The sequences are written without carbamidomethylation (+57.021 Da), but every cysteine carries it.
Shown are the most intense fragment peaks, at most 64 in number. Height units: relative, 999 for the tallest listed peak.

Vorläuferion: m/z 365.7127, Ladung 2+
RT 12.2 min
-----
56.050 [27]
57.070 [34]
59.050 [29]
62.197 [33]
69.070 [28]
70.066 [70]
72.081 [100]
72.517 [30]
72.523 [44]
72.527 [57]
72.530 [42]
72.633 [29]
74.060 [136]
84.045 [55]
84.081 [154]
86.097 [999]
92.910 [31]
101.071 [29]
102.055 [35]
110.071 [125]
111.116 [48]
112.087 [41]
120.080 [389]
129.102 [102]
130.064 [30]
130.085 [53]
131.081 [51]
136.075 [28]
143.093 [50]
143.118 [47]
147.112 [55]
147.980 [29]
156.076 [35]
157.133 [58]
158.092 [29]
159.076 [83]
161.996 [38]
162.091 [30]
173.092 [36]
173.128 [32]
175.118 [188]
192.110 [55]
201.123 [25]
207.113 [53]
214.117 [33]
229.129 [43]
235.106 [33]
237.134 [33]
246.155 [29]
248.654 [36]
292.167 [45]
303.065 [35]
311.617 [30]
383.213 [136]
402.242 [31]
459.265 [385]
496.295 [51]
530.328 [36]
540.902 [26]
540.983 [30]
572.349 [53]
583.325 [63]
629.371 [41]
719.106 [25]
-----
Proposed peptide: TGIGGVAR 99%
Molecular formula: C30H55N11O10
Calculated mass: 729.4133 Da
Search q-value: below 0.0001
Order not shown by the fragments: G5-V6
Peak annotations:
-----
56.050 [27] = ?
57.070 [34] = ?
59.050 [29] = ?
62.197 [33] = ?
69.070 [28] = ?
70.066 [70] = ?
72.081 [100] = V immonium
72.517 [30] = ?
72.523 [44] = ?
72.527 [57] = ?
72.530 [42] = ?
72.633 [29] = ?
74.060 [136] = a1
84.045 [55] = ?
84.081 [154] = ?
86.097 [999] = L/I immonium
92.910 [31] = ?
101.071 [29] = ?
102.055 [35] = ?
110.071 [125] = ?
111.116 [48] = ?
112.087 [41] = R-NH3 immonium
120.080 [389] = ?
129.102 [102] = ?
130.064 [30] = ?
130.085 [53] = ?
131.081 [51] = a2
136.075 [28] = ?
143.093 [50] = ?
143.118 [47] = ?
147.112 [55] = ?
147.980 [29] = ?
156.076 [35] = ?
157.133 [58] = ?
158.092 [29] = y1-NH3
159.076 [83] = b2
161.996 [38] = ?
162.091 [30] = ?
173.092 [36] = ?
173.128 [32] = ?
175.118 [188] = y1
192.110 [55] = ?
201.123 [25] = ?
207.113 [53] = ?
214.117 [33] = int(GGV)
229.129 [43] = y2-NH3
235.106 [33] = ?
237.134 [33] = ?
246.155 [29] = y2
248.654 [36] = ?
292.167 [45] = ?
303.065 [35] = ?
311.617 [30] = ?
383.213 [136] = ?
402.242 [31] = y4
459.265 [385] = y5
496.295 [51] = ?
530.328 [36] = ?
540.902 [26] = ?
540.983 [30] = ?
572.349 [53] = y6
583.325 [63] = ?
629.371 [41] = y7
719.106 [25] = ?
-----

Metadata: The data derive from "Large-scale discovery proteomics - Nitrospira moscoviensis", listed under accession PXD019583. Material from Nitrospira moscoviensis was analysed. Soluble proteins: bead/sonication lysis, TCA precipitation, urea, DTT/IAM, trypsin, high pH RP fractionation (8 fractions). Membranes: French press, ultracentrifugation, DDM solubilisation, LysC/trypsin/chymotrypsin digests, Oasis HLB. Nano-LC DDA on Q Exactive Plus, duplicate injections. The sample: run type: fraction series; strain: M-1; genome: NZ_CP011801.1; material: cells; medium: NOB mineral salts medium with nitrite; setting: membrane bioreactor, steady state; extract: soluble protein fraction, high pH reversed-phase fractionated; fraction: high pH fraction 8. Protease: trypsin.